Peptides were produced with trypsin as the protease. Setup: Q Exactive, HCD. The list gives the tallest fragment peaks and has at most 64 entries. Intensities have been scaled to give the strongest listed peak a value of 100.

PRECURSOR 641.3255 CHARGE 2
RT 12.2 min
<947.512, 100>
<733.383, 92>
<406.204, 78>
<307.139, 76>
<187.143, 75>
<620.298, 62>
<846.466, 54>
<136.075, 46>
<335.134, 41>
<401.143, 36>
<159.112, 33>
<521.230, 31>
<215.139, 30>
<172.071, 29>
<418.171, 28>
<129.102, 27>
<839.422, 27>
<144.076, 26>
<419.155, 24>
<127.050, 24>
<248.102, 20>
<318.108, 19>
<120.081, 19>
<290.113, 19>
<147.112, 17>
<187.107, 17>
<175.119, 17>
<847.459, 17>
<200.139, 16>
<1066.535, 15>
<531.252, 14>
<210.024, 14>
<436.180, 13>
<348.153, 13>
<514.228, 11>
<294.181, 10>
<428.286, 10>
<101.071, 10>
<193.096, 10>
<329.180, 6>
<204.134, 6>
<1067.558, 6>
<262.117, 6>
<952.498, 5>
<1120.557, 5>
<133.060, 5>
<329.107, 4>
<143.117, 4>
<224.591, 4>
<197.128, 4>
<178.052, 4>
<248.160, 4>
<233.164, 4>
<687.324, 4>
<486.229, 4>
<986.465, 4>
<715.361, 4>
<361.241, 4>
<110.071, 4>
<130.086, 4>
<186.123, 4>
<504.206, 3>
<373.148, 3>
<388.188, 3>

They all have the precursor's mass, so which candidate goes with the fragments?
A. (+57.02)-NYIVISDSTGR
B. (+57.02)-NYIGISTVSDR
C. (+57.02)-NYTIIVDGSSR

C
b and y ions that find a matching peak: 4 for A, 4 for B and 10 for C.

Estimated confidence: 85%
Matched peaks: 136.075 -> Y immonium, 144.076 -> a1, 172.071 -> b1, 175.119 -> y1, 187.143 -> int(TI-CO), 197.128 -> int(TI-H2O), 215.139 -> int(TI), 307.139 -> a2, 318.108 -> b2-NH3, 335.134 -> b2, 406.204 -> y4, 418.171 -> b3-H2O, 419.155 -> b3-NH3, 436.180 -> b3, 504.206 -> y5-NH3, 521.230 -> y5, 531.252 -> b4-H2O, 620.298 -> y6, 733.383 -> y7, 846.466 -> y8, 947.512 -> y9